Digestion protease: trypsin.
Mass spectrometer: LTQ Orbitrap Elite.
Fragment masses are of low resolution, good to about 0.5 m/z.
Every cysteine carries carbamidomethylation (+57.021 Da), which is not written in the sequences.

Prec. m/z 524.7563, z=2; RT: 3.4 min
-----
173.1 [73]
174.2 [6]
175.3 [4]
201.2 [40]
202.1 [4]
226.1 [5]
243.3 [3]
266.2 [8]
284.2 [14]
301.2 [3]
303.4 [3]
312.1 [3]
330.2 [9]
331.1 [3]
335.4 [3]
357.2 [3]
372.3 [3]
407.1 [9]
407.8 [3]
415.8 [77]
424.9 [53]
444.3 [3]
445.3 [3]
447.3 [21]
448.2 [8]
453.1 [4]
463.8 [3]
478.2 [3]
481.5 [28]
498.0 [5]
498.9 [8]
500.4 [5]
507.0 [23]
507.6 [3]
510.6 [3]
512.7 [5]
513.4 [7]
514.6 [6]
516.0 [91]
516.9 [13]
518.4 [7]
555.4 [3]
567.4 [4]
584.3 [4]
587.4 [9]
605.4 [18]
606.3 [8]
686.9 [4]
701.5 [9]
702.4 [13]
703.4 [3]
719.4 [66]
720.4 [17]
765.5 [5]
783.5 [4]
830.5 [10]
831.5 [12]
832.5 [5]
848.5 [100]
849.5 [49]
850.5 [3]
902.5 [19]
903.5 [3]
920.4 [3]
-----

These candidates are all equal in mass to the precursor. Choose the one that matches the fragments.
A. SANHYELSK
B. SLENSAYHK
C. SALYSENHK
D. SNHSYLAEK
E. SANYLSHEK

B = SLENSAYHK. Match counts for b and y ions: 5 for A, 14 for B, 5 for C, 5 for D and 4 for E.

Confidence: 0.99
Assignments:
173.1 a2
201.2 b2
266.2 y2-18
284.2 y2
330.2 b3
415.8 y7-18^2+
424.9 y7^2+
444.3 b4
447.3 y3
448.2 y3 iso1
481.5 y8^2+
513.4 b5-18
516.0 parent-18^2+
518.4 y4
584.3 b6-18
587.4 y5-18
605.4 y5
606.3 y5 iso1
702.4 y6-17
703.4 y6-17 iso1
719.4 y6
720.4 y6 iso1
765.5 b7
831.5 y7-17
832.5 y7-17 iso1
848.5 y7
849.5 y7 iso1
902.5 b8
903.5 b8 iso1